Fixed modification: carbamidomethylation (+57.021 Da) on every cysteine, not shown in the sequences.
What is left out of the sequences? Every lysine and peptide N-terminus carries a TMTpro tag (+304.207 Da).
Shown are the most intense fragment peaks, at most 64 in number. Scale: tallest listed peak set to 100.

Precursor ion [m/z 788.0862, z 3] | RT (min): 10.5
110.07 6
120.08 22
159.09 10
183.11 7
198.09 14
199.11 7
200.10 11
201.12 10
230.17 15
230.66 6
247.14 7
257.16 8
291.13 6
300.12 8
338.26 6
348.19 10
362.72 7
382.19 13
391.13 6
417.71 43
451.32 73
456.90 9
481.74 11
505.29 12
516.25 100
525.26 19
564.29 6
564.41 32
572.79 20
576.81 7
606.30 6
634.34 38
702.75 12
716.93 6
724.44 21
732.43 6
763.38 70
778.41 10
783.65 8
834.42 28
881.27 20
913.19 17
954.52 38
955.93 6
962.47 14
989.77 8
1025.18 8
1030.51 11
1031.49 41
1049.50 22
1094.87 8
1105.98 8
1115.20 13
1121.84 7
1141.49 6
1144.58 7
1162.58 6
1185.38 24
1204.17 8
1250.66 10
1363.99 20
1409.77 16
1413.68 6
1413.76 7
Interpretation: AEEEAQSLFVTECIK (confidence 0.99)
Elemental formula: C91[13C]14H170N20[15N]4O34S
Mass error: -0.7 ppm
Backbone bonds with an ion: 11 of 14
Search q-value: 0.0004
Source protein: Dedicator of cytokinesis protein 9 (DOCK9, Q9BZ29)
Residues: 101-115
Observed mass: 2361.237 Da
Fragment matches:
110.07 6 none
120.08 22 imm(F)
159.09 10 none
183.11 7 internal SL-H2O
198.09 14 none
199.11 7 none
200.10 11 internal AQ
201.12 10 internal SL
230.17 15 none
230.66 6 none
247.14 7 internal FV
257.16 8 none
291.13 6 none
300.12 8 none
338.26 6 none
348.19 10 internal SLF
362.72 7 y3(2+)
382.19 13 none
391.13 6 internal TEC
417.71 43 none
451.32 73 y1
456.90 9 none
481.74 11 none
505.29 12 b2
516.25 100 none
525.26 19 none
564.29 6 none
564.41 32 y2
572.79 20 none
576.81 7 none
606.30 6 none
634.34 38 b3
702.75 12 none
716.93 6 none
724.44 21 y3
732.43 6 none
763.38 70 b4
778.41 10 none
783.65 8 none
834.42 28 b5
881.27 20 none
913.19 17 none
954.52 38 y5
955.93 6 none
962.47 14 b6
989.77 8 none
1025.18 8 none
1030.51 11 none
1031.49 41 b7-H2O
1049.50 22 b7
1094.87 8 none
1105.98 8 none
1115.20 13 none
1121.84 7 none
1141.49 6 none
1144.58 7 b8-H2O
1162.58 6 b8
1185.38 24 none
1204.17 8 none
1250.66 10 none
1363.99 20 none
1409.77 16 none
1413.68 6 none
1413.76 7 none

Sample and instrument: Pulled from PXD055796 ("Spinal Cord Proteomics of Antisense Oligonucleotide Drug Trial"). Species sampled: Homo sapiens. Sample details: run type: fraction series; material: spinal cord tissue; extract: high-pH reversed-phase peptide fraction; fraction: 60. Digestion: trypsin. MS instrument: Orbitrap Astral | fragmentation: HCD.